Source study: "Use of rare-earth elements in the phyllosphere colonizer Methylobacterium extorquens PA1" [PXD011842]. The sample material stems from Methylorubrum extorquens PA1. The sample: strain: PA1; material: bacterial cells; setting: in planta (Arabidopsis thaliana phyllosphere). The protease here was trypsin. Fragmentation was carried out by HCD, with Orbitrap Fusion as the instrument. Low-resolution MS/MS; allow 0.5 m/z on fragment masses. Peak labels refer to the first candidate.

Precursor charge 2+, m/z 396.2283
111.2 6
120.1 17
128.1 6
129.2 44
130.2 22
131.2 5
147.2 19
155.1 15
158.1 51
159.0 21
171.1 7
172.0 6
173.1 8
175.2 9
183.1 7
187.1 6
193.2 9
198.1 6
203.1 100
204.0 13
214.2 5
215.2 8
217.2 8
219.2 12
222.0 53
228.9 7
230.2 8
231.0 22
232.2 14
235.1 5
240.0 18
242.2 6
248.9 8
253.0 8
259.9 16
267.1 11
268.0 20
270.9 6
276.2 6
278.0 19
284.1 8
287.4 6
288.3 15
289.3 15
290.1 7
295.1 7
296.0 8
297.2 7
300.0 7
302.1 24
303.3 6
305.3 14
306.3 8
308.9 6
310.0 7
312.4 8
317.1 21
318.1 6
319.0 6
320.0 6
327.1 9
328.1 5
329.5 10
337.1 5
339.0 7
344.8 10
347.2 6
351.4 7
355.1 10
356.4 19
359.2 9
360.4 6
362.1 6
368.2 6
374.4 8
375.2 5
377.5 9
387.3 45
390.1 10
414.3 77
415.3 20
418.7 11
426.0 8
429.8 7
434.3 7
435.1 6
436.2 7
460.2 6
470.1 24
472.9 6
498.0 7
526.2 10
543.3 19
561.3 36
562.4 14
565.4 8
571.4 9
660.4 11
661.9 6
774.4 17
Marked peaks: 147.2 is y1, 317.1 is y3, 414.3 is y4, 561.3 is y5, 660.4 is y6, 231.0 is b2, 129.2 is y1-H2O, 203.1 is a2, 387.3 is prec-H2O 2+, 120.1 is immonium F, 415.3 is y4 13C, 562.4 is y5 13C
Peptide candidates:
1. MVFPGIK: 99%
Formula: C38H62N8O8S | Error: +1.2 ppm | Explained intensity: 32% | Bonds covered: 5 of 6 | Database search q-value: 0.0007 | Neutral mass: 790.442 Da